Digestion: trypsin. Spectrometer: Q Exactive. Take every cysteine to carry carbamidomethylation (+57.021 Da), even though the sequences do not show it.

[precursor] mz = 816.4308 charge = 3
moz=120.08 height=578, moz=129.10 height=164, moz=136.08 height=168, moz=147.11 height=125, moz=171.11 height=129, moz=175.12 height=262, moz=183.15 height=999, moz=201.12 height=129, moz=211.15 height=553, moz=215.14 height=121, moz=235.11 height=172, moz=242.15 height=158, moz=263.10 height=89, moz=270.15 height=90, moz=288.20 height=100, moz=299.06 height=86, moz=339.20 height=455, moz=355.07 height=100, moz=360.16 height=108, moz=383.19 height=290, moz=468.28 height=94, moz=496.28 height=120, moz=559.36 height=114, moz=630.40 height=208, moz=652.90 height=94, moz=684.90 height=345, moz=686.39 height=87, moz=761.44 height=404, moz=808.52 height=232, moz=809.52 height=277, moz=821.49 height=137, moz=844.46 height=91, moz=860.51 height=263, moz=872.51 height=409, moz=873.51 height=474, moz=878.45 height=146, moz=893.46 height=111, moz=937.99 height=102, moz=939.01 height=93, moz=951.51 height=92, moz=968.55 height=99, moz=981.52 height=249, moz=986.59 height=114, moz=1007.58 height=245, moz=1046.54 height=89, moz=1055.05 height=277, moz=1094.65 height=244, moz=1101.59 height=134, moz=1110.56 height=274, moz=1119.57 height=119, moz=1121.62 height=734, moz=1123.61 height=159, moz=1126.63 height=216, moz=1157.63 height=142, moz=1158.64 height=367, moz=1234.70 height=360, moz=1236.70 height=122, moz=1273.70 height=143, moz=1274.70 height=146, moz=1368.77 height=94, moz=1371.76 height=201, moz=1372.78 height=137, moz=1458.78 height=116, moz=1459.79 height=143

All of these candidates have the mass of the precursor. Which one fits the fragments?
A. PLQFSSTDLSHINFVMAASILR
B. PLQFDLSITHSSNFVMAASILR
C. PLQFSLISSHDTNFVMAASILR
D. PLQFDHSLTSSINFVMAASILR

Candidate A.

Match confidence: 99%
Annotated peaks: {"immonium F": 120.08, "y1": 175.12, "a2": 183.15, "internal-LS": 201.12, "b2": 211.15, "internal-FS": 235.11, "internal-LQ": 242.15, "y2": 288.20, "b3": 339.20, "y5": 559.36, "y6": 630.40, "y12²⁺": 686.39, "y7": 761.44, "y8": 860.51, "y17²⁺": 937.99, "y18²⁺": 981.52, "y9": 1007.58, "y19-NH3²⁺": 1046.54, "y19²⁺": 1055.05, "y20-NH3²⁺": 1110.56, "y10": 1121.62, "y11": 1234.70, "y12": 1371.76, "y13": 1458.78, "y13+i": 1459.79}